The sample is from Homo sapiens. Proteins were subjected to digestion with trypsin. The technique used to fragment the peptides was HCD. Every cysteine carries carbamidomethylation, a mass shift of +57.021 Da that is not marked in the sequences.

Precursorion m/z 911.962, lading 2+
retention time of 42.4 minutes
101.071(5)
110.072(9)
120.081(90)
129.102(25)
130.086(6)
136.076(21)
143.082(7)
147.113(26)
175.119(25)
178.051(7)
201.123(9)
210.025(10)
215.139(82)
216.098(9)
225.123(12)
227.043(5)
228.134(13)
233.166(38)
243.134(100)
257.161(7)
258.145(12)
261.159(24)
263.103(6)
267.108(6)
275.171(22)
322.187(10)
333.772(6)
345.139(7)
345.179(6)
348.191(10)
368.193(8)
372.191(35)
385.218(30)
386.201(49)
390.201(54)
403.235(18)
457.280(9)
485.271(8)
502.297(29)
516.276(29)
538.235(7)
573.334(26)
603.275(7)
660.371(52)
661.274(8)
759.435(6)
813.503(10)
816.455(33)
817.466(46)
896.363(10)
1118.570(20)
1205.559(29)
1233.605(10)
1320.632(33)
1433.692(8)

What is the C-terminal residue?
Lysine, written K.

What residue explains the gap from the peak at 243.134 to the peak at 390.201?
Spacing 147.067 -> phenylalanine (F), residue mass 147.068.

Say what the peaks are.
b2 (243.134), F immonium (120.081), a2 (215.139), b3 (390.201), y6 (660.371), y3-NH3 (386.201), int IF-CO (233.166), b3-H2O (372.191), y8 (816.455), y13 (1320.632), y3-H2O (385.218), y10++ (516.276), y4 (502.297), y1 (147.113), y5 (573.334), y1-H2O (129.102), int IF (261.159), y2 (275.171), y11 (1118.570), int VQ (228.134), b2-H2O (225.123), y2-NH3 (258.145), y12 (1233.605), int FIS (348.191), int SQ (216.098), int IS (201.123), b4-H2O (485.271), y2-H2O (257.161), y1-NH3 (130.086), y7 (759.435), Q immonium (101.071)

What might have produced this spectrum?
EIFISDSSQGVSAVQQK (prob. 99%)